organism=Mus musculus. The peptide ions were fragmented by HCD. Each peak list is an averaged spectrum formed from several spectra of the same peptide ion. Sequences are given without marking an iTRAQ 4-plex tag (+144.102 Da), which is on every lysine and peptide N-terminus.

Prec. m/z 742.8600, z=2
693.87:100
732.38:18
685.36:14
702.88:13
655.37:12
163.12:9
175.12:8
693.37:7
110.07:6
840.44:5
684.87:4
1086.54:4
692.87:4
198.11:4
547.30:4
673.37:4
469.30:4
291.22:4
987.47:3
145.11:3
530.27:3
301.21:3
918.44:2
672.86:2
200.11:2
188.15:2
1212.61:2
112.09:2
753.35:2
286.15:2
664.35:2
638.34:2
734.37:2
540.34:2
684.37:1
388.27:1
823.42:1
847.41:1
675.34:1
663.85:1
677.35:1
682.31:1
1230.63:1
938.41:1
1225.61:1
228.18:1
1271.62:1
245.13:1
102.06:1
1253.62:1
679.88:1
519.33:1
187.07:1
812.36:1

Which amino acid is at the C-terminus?
Arginine, R.

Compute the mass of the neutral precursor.
Result 1483.705 Da; calc: (m/z − 1.00728) × 2.

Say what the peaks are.
y1 (175.12), y4 (547.30), y5 (675.34), y6 (732.38), y7 (847.41), y8 (918.44), b1 (301.21), b5 (753.35), b7 (938.41), y2-NH3 (286.15), y4-NH3 (530.27), y9-H3PO4 (987.47), y10-H3PO4 (1086.54), b3-H3PO4 (469.30), b4-H3PO4 (540.34), b5-H3PO4 (655.37), b7-H3PO4 (840.44), b10-H3PO4 (1212.61), parent-H3PO4++ (693.87), internal AD (187.07), internal PF (245.13), imm. R-NH3 (112.09), whole tag (145.11)

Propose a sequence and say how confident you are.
{"RVS(+79.97)ADGQPFQR": "very high, 99%"}

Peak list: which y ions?
y1, y4, y5, y6, y7 and y8.